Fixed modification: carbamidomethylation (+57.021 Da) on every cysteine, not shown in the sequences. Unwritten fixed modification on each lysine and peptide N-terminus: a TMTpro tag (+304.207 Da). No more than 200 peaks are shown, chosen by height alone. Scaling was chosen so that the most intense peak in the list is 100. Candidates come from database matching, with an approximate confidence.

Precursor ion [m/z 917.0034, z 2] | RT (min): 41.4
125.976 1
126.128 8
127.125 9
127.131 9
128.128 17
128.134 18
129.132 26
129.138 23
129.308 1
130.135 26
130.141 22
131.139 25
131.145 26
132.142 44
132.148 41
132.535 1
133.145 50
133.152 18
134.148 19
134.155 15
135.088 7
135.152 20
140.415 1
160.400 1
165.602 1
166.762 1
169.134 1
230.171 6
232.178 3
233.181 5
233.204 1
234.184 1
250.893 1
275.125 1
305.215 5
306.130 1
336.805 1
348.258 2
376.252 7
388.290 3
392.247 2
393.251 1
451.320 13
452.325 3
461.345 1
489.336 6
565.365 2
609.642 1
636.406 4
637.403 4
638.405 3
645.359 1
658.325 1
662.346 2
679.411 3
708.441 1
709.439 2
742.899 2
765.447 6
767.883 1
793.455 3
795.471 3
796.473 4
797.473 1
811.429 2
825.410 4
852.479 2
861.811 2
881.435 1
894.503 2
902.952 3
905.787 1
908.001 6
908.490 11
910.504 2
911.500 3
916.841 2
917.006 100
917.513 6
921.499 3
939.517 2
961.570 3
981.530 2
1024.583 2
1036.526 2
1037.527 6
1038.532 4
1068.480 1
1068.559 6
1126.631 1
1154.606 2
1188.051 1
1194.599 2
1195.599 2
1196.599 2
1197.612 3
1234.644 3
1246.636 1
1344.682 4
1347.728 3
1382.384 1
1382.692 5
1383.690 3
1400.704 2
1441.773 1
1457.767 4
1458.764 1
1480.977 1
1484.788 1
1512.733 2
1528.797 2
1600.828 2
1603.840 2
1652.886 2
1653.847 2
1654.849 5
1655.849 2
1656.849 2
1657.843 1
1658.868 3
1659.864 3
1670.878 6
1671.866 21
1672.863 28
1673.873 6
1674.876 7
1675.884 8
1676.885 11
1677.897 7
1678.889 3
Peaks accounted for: y1 = 451.320 | y2 = 565.365 | y3 = 679.411 | y4 = 793.455 | y5 = 894.503 | y6 = 981.530 | y7 = 1068.559 | y8 = 1197.612 | y9 = 1344.682 | y10 = 1457.767 | b1 = 376.252 | b2 = 489.336 | b3 = 636.406 | b4 = 765.447 | b5 = 852.479 | b6 = 939.517 | b8 = 1154.606 | b10 = 1382.692 | b6-H2O = 921.499 | a1 = 348.258 | a2 = 461.345 | p-H2O²⁺ = 908.001 | p-NH3²⁺ = 908.490 | p²⁺ = 917.006 | tag ion = 305.215 | reporter ion = 126.128 | reporter ion = 127.125 | reporter ion = 127.131 | reporter ion = 128.128 | reporter ion = 128.134 | reporter ion = 129.132 | reporter ion = 129.138 | reporter ion = 130.135 | reporter ion = 130.141 | reporter ion = 131.139 | reporter ion = 131.145 | reporter ion = 132.142 | reporter ion = 132.148 | reporter ion = 133.145 | reporter ion = 133.152 | reporter ion = 134.148 | reporter ion = 134.155 | reporter ion = 135.152 | y1 M+1 = 452.325 | p²⁺ M+1 = 917.513 | b10 M+1 = 1383.690 | y10 M+1 = 1458.764
Likeliest peptide: ALFESSTNNNK (prob. 99%)
Modifications: only the fixed ones | Error: -0.1 ppm | Bond coverage: 10 of 10 | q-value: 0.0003 | Protein: Unconventional myosin-VI (Myo6, Q64331) | Residues: 619-629 | Measured neutral mass: 1831.992 Da

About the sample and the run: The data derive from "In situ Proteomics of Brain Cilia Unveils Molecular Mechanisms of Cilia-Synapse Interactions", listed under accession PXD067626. Sampled organism(s): Mus musculus. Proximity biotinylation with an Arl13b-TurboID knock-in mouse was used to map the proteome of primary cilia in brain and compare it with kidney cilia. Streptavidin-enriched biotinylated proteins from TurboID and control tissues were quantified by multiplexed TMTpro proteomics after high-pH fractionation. The sample: extract: streptavidin-enriched biotinylated proteins; fraction: fraction 7. enzyme=trypsin. Fragmentation mode: HCD.